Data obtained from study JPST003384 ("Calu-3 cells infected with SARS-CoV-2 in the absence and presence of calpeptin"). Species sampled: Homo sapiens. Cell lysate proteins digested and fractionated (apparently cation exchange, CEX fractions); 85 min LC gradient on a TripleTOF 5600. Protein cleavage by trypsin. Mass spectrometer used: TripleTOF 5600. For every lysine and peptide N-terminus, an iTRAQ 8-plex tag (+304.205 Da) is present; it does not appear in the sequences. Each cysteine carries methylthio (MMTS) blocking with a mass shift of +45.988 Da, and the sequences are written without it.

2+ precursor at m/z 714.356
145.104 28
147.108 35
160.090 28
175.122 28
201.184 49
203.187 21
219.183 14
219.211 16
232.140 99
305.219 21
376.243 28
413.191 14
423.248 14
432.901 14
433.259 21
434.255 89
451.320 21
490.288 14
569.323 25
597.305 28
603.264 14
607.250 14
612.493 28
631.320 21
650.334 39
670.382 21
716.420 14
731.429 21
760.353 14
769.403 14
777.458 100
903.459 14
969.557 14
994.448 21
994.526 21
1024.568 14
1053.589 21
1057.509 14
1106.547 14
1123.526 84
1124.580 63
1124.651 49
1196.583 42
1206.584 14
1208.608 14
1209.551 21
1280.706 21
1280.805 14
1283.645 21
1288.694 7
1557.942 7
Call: EYAENIGDGR
Certainty: 0.99
Modified residues: only the fixed ones
Chemical formula: C53[13C]7H94N17[15N]O22
Explained intensity: 27%
Bonds covered: 5 of 9
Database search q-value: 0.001
Source protein: Beta-catenin-like protein 1 (CTNNBL1, Q8WYA6)
Protein positions: 535-544
Taxon: Homo sapiens
Neutral mass: 1426.697 Da
Assigned peaks: 175.122 [y1], 232.140 [y2], 631.320 [y6], 760.353 [y7], 994.448 [y9], 434.255 [b1], 1196.583 [b8], 650.334 [b3-H2O], 569.323 [a2]